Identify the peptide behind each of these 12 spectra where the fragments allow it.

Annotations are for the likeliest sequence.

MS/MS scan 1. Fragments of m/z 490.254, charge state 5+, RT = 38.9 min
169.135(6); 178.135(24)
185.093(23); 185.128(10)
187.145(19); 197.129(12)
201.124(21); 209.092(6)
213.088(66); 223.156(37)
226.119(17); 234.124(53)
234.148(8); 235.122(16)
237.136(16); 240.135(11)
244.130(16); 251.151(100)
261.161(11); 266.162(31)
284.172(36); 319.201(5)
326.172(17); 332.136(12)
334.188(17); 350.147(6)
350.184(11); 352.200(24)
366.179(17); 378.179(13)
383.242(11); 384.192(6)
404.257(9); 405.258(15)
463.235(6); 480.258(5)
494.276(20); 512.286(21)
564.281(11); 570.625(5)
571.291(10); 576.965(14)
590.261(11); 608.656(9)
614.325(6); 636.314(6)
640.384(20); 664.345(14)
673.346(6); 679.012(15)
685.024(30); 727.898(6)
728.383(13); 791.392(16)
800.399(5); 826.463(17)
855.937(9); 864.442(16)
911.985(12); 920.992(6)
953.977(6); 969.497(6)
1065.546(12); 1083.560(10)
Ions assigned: 284.172 [y(2) +HK], 383.242 [y(3) +V], 512.286 [y(4) +E], 640.384 [y(5) +K], 826.463 [y(6) +W], 1083.560 [y(8) +EQ], 727.898 [y(11)²⁺ +KDK], 864.442 [y(14)²⁺ +GTD], 920.992 [y(15)²⁺ +L], 614.325 [y(15)³⁺], 685.024 [y(17)³⁺ +PD], 266.162 [y(2)-H2O], 494.276 [y(4)-H2O], 1065.546 [y(8)-H2O], 855.937 [y(14)-NH3²⁺], 911.985 [y(15)-H2O²⁺], 969.497 [y(16)-H2O²⁺], 240.135 [b(2)-H2O], 326.172 [internal-PDL], 350.147 [internal-HPD], 366.179 [internal-EVH], 463.235 [internal-LHPD]
Call: [Carbamyl]-TLHPDLGTDKDKEQWKEVHK
Conf.: 99%
Close rivals: none
PTMs: carbamylation on the N-terminus
Bonds covered: 10 of 19
Protein: L-lactate dehydrogenase A chain (LDHA, P00338)
Taxon: Homo sapiens
Order taken from the database: T1-H3, P4-D5, G7-D9, K10-K12, E13-Q14, H19-K20

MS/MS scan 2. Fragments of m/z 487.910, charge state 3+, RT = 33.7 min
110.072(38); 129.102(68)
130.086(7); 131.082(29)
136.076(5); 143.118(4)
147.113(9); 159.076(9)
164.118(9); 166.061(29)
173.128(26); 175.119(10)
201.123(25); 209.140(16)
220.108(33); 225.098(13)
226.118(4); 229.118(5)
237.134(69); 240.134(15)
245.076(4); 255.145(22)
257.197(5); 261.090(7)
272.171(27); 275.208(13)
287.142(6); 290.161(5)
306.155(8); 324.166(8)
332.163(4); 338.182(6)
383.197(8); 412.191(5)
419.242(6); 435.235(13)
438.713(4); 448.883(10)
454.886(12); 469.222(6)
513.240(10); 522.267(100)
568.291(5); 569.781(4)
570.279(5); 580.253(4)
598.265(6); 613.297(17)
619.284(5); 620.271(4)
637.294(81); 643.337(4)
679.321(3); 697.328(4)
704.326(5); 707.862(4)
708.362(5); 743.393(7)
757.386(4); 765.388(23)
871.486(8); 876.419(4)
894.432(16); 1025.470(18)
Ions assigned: 175.119 [y(1) +R], 272.171 [y(2) +P], 435.235 [y(3) +Y], 522.267 [y(4) +S], 637.294 [y(5) +D], 765.388 [y(6) +K], 383.197 [y(6)²⁺], 894.432 [y(7) +E], 1025.470 [y(8) +M], 513.240 [y(8)²⁺], 569.781 [y(9)²⁺ +L], 613.297 [y(10)²⁺ +S], 454.886 [y(11)³⁺ +H], 237.134 [b(2) +VH], 324.166 [b(3) +S], 568.291 [b(5) +LM], 697.328 [b(6) +E], 255.145 [y(2)-NH3], 619.284 [y(5)-H2O], 620.271 [y(5)-NH3], 876.419 [y(7)-H2O], 438.713 [y(7)-H2O²⁺], 306.155 [b(3)-H2O], 419.242 [b(4)-H2O], 679.321 [b(6)-H2O], 209.140 [a(2)], 173.128 [internal-SL-CO], 201.123 [internal-SL], 225.098 [internal-HS], 261.090 [internal-ME], 332.163 [internal-SLM], 338.182 [internal-HSL], 469.222 [internal-HSLM], 110.072 [imm H], 136.076 [imm Y], 570.279 [y(9)²⁺ iso1]
Call: VHSLMEKDSYPR
Conf.: 99%
Close rivals: none
PTMs: none
Bonds covered: 11 of 11
Protein: Regulator of G-protein signaling 8 (RGS8, P57771)
Taxon: Homo sapiens
Order taken from the database: none

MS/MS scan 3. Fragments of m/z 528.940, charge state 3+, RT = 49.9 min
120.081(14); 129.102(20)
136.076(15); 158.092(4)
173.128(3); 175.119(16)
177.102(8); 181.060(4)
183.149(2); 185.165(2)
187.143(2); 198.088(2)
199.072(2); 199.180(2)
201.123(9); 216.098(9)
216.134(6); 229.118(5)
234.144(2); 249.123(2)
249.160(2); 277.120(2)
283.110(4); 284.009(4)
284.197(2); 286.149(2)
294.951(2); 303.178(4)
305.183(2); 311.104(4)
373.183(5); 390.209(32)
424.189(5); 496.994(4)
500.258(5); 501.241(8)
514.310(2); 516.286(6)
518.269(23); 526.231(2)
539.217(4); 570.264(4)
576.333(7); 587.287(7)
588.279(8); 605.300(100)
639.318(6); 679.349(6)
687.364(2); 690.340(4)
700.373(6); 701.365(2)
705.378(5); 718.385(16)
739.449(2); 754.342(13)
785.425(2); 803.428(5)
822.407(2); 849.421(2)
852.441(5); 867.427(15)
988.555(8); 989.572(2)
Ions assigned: 175.119 [y(1) +R], 303.178 [y(2) +Q], 390.209 [y(3) +S], 518.269 [y(4) +Q], 605.300 [y(5) +S], 718.385 [y(6) +L], 216.134 [b(2) +SK], 526.231 [b(4) +M[Oxidation]Y], 639.318 [b(5) +L], 754.342 [b(6) +D], 867.427 [b(7) +L], 158.092 [y(1)-NH3], 286.149 [y(2)-NH3], 373.183 [y(3)-NH3], 500.258 [y(4)-H2O], 501.241 [y(4)-NH3], 587.287 [y(5)-H2O], 588.279 [y(5)-NH3], 700.373 [y(6)-H2O], 701.365 [y(6)-NH3], 803.428 [b(7)-CH4SO], 849.421 [b(7)-H2O], 173.128 [internal-LS-CO], 198.088 [internal-SQ-H2O], 201.123 [internal-LS], 216.098 [internal-SQ], 229.118 [internal-LD], 283.110 [internal-M[Oxidation]Y-CO], 311.104 [internal-M[Oxidation]Y], 424.189 [internal-M[Oxidation]YL], 539.217 [internal-M[Oxidation]YLD], 136.076 [imm Y]
Call: SKM[Oxidation]YLDLLSQSQR
Conf.: 98%
Close rivals: none
PTMs: oxidation on M3
Bonds covered: 10 of 12
Protein: Regulator of G-protein signaling 8 (RGS8, P57771)
Taxon: Homo sapiens
Order taken from the database: S1-K2, M3-Y4

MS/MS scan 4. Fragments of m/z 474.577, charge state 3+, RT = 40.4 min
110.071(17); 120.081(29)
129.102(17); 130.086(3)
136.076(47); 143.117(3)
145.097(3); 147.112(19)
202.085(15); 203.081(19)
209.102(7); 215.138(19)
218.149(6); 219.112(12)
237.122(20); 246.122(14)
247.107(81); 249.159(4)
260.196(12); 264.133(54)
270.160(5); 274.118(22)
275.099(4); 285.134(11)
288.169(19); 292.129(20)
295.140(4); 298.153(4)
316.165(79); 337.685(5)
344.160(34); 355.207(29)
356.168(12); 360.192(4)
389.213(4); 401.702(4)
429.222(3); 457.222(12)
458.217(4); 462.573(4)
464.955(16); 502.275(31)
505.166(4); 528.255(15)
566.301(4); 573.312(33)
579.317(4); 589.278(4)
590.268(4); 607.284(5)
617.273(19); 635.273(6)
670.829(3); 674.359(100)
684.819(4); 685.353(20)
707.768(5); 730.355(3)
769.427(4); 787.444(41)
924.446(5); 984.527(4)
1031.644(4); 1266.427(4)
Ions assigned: 147.112 [y(1) +K], 218.149 [y(2) +A], 355.207 [y(3) +H], 502.275 [y(4) +F], 573.312 [y(5) +A], 674.359 [y(6) +T], 337.685 [y(6)²⁺], 787.444 [y(7) +I], 129.102 [y(1)-H2O], 130.086 [y(1)-NH3], 769.427 [y(7)-H2O], 505.166 [b(3)-NH3], 617.273 [b(4)-H2O], 730.355 [b(5)-H2O], 356.168 [internal-AFH], 110.071 [imm H], 120.081 [imm F], 136.076 [imm Y]
Call: [Carbamyl]-Q[Deamidated]YWLITAFHAK
Conf.: 99%
Close rivals: none
PTMs: carbamylation on the N-terminus and deamidation on Q1
Bonds covered: 7 of 10
Protein: TGF-beta receptor type-2 (TGFBR2, P37173)
Taxon: Homo sapiens
Order taken from the database: Q1-L4

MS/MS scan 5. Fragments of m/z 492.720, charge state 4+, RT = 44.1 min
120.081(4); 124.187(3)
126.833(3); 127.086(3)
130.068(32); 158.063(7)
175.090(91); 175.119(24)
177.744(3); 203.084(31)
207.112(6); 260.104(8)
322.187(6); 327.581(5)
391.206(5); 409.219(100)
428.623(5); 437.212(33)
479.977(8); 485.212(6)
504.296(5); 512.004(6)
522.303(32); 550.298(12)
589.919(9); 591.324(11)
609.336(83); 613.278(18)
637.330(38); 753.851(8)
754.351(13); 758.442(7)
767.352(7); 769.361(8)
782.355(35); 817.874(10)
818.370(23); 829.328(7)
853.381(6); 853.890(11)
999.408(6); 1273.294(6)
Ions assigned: 175.119 [y(1) +R], 322.187 [y(2) +F], 409.219 [y(3) +S], 522.303 [y(4) +L], 609.336 [y(5) +S], 769.361 [y(6) +C[Carbamidomethyl]], 817.874 [y(14)²⁺], 853.381 [y(15)²⁺ +A], 391.206 [y(3)-H2O], 504.296 [y(4)-H2O], 591.324 [y(5)-H2O], 260.104 [internal-MAG], 120.081 [imm F], 853.890 [y(15)²⁺ iso1]
Call: FDADYAEKMAGC[Carbamidomethyl]SLSFR
Conf.: 99%
Close rivals: none
PTMs: carbamidomethylation on C12
Bonds covered: 8 of 16
Order taken from the database: F1-D2, D4-G11

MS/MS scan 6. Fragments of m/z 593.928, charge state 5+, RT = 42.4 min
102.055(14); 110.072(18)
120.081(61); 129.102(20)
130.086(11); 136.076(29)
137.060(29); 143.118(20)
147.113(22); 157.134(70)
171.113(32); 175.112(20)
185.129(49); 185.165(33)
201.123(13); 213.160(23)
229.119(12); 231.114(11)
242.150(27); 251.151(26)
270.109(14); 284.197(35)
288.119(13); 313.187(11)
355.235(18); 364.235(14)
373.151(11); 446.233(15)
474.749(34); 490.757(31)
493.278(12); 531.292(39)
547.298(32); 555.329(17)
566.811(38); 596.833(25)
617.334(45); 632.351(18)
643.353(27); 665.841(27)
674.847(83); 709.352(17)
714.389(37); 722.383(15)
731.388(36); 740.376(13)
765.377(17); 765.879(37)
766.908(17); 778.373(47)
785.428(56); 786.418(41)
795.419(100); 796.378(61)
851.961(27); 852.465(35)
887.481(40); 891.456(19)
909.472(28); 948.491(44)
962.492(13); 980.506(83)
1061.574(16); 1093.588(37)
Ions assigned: 147.113 [y(1) +K], 643.353 [y(6)], 714.389 [y(7) +A], 785.428 [y(8) +A], 948.491 [y(9) +Y], 474.749 [y(9)²⁺], 1061.574 [y(10) +L], 531.292 [y(10)²⁺], 566.811 [y(11)²⁺ +A], 617.334 [y(12)²⁺ +T], 674.847 [y(13)²⁺ +D], 731.388 [y(14)²⁺ +L], 766.908 [y(15)²⁺ +A], 795.419 [y(16)²⁺ +G], 851.961 [y(17)²⁺ +L], 887.481 [y(18)²⁺ +A], 251.151 [b(2) +LH], 364.235 [b(3) +L], 493.278 [b(4) +E], 709.352 [b(6) +TD], 796.378 [b(7) +S], 909.472 [b(8) +L], 980.506 [b(9) +A], 490.757 [b(9)²⁺], 1093.588 [b(10) +L], 547.298 [b(10)²⁺], 596.833 [b(11)²⁺ +V], 632.351 [b(12)²⁺ +A], 129.102 [y(1)-H2O], 130.086 [y(1)-NH3], 665.841 [y(13)-H2O²⁺], 722.383 [y(14)-H2O²⁺], 786.418 [y(16)-H2O²⁺], 778.373 [b(7)-H2O], 891.456 [b(8)-H2O], 446.233 [b(8)-H2O²⁺], 962.492 [b(9)-H2O], 143.118 [internal-VA-CO], 157.134 [internal-LA-CO], 171.113 [internal-VA], 185.129 [internal-LA], 185.165 [internal-LV-CO], 201.123 [internal-SL], 213.160 [internal-LV], 229.119 [internal-LD], 242.150 [internal-ALG], 270.109 [internal-DTA-H2O], 284.197 [internal-ALV], 288.119 [internal-DTA], 313.187 [internal-ALGA], 355.235 [internal-ALVA], 102.055 [imm E], 110.072 [imm H], 136.076 [imm Y], 852.465 [y(17)²⁺ iso1]
Call: LHLETDSLALVALGALDTALYAAGSKSHK
Conf.: 99%
Close rivals: none
PTMs: none
Bonds covered: 22 of 28
Order taken from the database: L1-H2, T5-D6, G24-H28

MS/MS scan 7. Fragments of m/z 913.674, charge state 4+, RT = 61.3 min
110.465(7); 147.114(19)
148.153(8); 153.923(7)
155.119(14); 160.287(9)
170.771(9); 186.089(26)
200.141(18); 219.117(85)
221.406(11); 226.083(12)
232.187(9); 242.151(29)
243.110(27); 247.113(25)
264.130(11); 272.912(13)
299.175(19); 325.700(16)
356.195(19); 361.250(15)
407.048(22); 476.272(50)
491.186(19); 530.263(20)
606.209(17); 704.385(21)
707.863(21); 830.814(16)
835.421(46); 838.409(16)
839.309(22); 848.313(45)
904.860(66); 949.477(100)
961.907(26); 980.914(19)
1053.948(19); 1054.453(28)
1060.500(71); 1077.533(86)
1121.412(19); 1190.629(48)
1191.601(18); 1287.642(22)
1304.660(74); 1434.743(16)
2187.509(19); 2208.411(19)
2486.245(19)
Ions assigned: 147.114 [y(1) +K], 361.250 [y(3) +TI], 476.272 [y(4) +D], 704.385 [y(6) +DL], 835.421 [y(7) +M], 949.477 [y(8) +N], 1077.533 [y(9) +Q], 1190.629 [y(10) +L], 1304.660 [y(11) +N], 247.113 [b(2) +M[Oxidation]V], 491.186 [b(4) +DE], 606.209 [b(5) +D], 1121.412 [b(9)], 848.313 [b(14)²⁺], 904.860 [b(15)²⁺ +I], 1053.948 [b(18)²⁺ +LGQ], 1060.500 [y(9)-NH3], 530.263 [y(9)-H2O²⁺], 1287.642 [y(11)-NH3], 707.863 [y(12)-H2O²⁺], 839.309 [b(14)-H2O²⁺], 980.914 [b(17)-H2O²⁺], 219.117 [a(2)], 186.089 [internal-GQ], 242.151 [internal-QI], 243.110 [internal-QN], 299.175 [internal-LGQ], 356.195 [internal-IQN], 1054.453 [b(18)²⁺ iso1]
Call: M[Oxidation]VDEDQEEEEDKDSILGQIQNLQNMDLDTIK
Conf.: 99%
Close rivals: none
PTMs: oxidation on M1
Bonds covered: 16 of 30
Protein: Complexin-4 (CPLX4, Q7Z7G2)
Taxon: Homo sapiens
Order taken from the database: M1-V2, D3-E4, Q6-E9, E10-S14, L16-Q18, I19-Q20, D26-L27, T29-I30

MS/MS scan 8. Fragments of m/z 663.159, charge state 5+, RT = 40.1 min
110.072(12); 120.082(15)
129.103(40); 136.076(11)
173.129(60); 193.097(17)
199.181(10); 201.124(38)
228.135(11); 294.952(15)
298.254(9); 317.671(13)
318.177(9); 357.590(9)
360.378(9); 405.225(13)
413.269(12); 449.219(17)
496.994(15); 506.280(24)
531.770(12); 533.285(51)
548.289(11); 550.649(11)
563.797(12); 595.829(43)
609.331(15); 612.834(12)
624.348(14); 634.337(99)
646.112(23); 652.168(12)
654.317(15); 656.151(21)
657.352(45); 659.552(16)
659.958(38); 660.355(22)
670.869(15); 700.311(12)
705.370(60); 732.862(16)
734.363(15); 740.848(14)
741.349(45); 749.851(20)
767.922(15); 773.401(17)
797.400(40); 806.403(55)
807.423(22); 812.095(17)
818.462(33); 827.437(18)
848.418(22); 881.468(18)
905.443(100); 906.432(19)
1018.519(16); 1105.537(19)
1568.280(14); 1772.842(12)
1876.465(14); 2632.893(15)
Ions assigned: 405.225 [y(3) +MVR], 533.285 [y(4) +Q], 634.337 [y(5) +T], 317.671 [y(5)²⁺], 705.370 [y(6) +A], 818.462 [y(7) +L], 749.851 [b(13)²⁺], 806.403 [b(14)²⁺ +L], 740.848 [b(13)-H2O²⁺], 741.349 [b(13)-NH3²⁺], 797.400 [b(14)-H2O²⁺], 659.552 [p-H2O⁵⁺], 110.072 [imm H]
Call: GTNDM[Oxidation]KQQHVIETLIGKKQQISLATQMVR
Conf.: 90%
Close rivals: none
PTMs: oxidation on M5
Bonds covered: 7 of 28
Protein: T-complex protein 1 subunit epsilon (CCT5, P48643)
Taxon: Homo sapiens
Order taken from the database: G1-T13, I15-S22, M27-R29

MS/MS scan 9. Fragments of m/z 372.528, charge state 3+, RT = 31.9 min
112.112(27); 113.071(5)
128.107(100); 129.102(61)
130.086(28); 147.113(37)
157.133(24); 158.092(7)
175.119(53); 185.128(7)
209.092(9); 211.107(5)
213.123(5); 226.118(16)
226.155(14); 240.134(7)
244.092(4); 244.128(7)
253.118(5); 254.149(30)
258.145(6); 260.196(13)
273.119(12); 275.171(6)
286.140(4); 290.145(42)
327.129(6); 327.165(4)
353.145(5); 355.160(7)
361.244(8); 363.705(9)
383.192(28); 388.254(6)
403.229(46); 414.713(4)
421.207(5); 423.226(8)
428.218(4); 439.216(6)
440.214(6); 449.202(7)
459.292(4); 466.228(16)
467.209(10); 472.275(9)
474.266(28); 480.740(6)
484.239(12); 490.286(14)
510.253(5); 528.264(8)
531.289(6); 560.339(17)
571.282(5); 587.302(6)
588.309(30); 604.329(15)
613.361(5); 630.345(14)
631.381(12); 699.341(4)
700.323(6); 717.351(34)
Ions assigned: 175.119 [y(1) +R], 290.145 [y(2) +D], 403.229 [y(3) +L], 474.266 [y(4) +A], 588.309 [y(5) +N], 717.351 [y(6) +E], 423.226 [y(7)²⁺ +K], 480.740 [y(8)²⁺ +D], 528.264 [b(4)], 158.092 [y(1)-NH3], 273.119 [y(2)-NH3], 571.282 [y(5)-NH3], 699.341 [y(6)-H2O], 700.323 [y(6)-NH3], 414.713 [y(7)-NH3²⁺], 253.118 [b(2)-H2O], 510.253 [b(4)-H2O], 128.107 [a(1)], 157.133 [internal-AL-CO], 185.128 [internal-AL], 240.134 [internal-KE-H2O], 244.092 [internal-EN], 244.128 [internal-DK], 258.145 [internal-KE]
Call: [Acetyl]-LDKENALDR
Conf.: 50%
Close rivals: [Acetyl]-LDKENAIDR, 50%
I/L variants: identical fragment masses.

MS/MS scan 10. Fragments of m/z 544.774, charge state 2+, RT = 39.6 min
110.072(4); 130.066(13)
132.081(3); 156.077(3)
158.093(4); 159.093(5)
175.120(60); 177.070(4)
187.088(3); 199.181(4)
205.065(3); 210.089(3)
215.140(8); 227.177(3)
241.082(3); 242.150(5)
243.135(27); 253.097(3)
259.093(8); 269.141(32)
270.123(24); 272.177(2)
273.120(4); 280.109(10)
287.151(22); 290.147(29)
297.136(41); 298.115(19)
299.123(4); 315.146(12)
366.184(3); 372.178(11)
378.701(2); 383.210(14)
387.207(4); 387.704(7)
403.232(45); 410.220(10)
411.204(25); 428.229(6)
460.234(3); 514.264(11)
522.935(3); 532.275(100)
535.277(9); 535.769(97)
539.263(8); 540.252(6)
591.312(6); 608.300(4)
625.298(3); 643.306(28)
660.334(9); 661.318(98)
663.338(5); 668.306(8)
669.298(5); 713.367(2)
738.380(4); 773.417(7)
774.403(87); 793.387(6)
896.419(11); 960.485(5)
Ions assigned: 175.120 [y(1) +R], 290.147 [y(2) +D], 403.232 [y(3) +I], 532.275 [y(4) +E], 661.318 [y(5) +Q[Deamidated]], 774.403 [y(6) +L], 387.704 [y(6)²⁺], 960.485 [y(7) +W], 315.146 [b(2) +QW], 428.229 [b(3) +L], 158.093 [y(1)-NH3], 273.120 [y(2)-NH3], 514.264 [y(4)-H2O], 643.306 [y(5)-H2O], 378.701 [y(6)-H2O²⁺], 297.136 [b(2)-H2O], 410.220 [b(3)-H2O], 411.204 [b(3)-NH3], 539.263 [b(4)-H2O], 540.252 [b(4)-NH3], 668.306 [b(5)-H2O], 896.419 [b(7)-H2O], 287.151 [a(2)], 535.769 [p-H2O²⁺], 215.140 [internal-LQ[Deamidated]-CO], 241.082 [internal-Q[Deamidated]E-H2O], 243.135 [internal-LQ[Deamidated]], 259.093 [internal-Q[Deamidated]E], 372.178 [internal-LQ[Deamidated]E], 159.093 [imm W]
Call: QWLQ[Deamidated]EIDR
Conf.: 99%
Close rivals: none
PTMs: deamidation on Q4
Bonds covered: 7 of 7
Order taken from the database: none

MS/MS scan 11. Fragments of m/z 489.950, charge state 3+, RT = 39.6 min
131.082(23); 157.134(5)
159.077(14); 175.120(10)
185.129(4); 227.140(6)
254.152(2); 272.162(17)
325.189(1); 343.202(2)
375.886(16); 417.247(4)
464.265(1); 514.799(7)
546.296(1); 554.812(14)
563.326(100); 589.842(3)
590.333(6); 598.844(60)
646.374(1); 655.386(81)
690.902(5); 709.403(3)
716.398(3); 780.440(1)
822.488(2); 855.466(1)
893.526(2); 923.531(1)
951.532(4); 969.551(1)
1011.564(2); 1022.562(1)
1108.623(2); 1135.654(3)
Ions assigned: 175.120 [y(1) +R], 417.247 [y(3) +LE], 546.296 [y(4) +E], 716.398 [y(6) +AV], 514.799 [y(9)²⁺ +GVR], 563.326 [y(10)²⁺ +P], 598.844 [y(11)²⁺ +A], 655.386 [y(12)²⁺ +L], 690.902 [y(13)²⁺ +A], 159.077 [b(2) +SA], 272.162 [b(3) +L], 343.202 [b(4) +A], 855.466 [y(7)-NH3], 1011.564 [y(9)-NH3], 1108.623 [y(10)-NH3], 554.812 [y(10)-NH3²⁺], 589.842 [y(11)-H2O²⁺], 590.333 [y(11)-NH3²⁺], 254.152 [b(3)-H2O], 325.189 [b(4)-H2O], 131.082 [a(2)], 157.134 [internal-AL-CO], 185.129 [internal-AL]
Call: SALAPGVRAVELER
Conf.: 99%
Close rivals: none
PTMs: none
Bonds covered: 9 of 13
Protein: E3 ubiquitin-protein ligase RNF114 (RNF114, Q9Y508)
Taxon: Homo sapiens
Order taken from the database: G6-R8, A9-V10, L12-E13

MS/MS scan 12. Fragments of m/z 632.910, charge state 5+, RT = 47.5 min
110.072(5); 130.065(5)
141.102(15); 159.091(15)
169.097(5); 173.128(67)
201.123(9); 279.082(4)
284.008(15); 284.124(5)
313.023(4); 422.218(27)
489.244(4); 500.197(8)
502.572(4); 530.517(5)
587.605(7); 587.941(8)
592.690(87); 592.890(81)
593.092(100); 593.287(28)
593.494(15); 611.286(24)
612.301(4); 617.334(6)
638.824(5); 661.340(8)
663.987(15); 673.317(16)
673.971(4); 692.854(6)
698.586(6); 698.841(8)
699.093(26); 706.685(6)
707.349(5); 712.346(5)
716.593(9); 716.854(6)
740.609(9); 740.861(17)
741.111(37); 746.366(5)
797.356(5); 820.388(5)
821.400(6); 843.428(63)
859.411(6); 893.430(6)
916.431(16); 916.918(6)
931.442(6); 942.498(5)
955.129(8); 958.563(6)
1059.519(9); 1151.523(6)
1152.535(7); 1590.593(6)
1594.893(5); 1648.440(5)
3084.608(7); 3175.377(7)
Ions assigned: 489.244 [y(4)], 617.334 [y(5) +K], 746.366 [y(6) +E], 843.428 [y(7) +P], 422.218 [y(7)²⁺], 942.498 [y(8) +V], 692.854 [y(12)²⁺], 661.340 [y(17)³⁺], 859.411 [y(22)³⁺], 931.442 [y(24)³⁺ +DT], 955.129 [y(25)³⁺ +A], 592.890 [y(26)⁵⁺ +P], 201.123 [b(2) +SL], 173.128 [a(2)], 284.124 [internal-PAD], 500.197 [internal-PADTD], 612.301 [internal-PEKQE], 110.072 [imm H], 159.091 [imm W], 593.092 [y(26)⁵⁺ iso1], 593.287 [y(26)⁵⁺ iso2]
Call: SLPADTDGWVHLQ[Deamidated]FHAGQAWVPEKQEGR
Conf.: 70%
Close rivals: SLPADTDGWVHLQFHAGQAWVPEKQEGR at M+1, 15%; SLPADTDGWVHLQFHAGQ[Deamidated]AWVPEKQEGR, 10%
Protein: Developmental pluripotency-associated protein 4 (DPPA4, Q7L190)
Taxon: Homo sapiens

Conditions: The sample is from Homo sapiens. Digest: trypsin. Acquired with HCD fragmentation.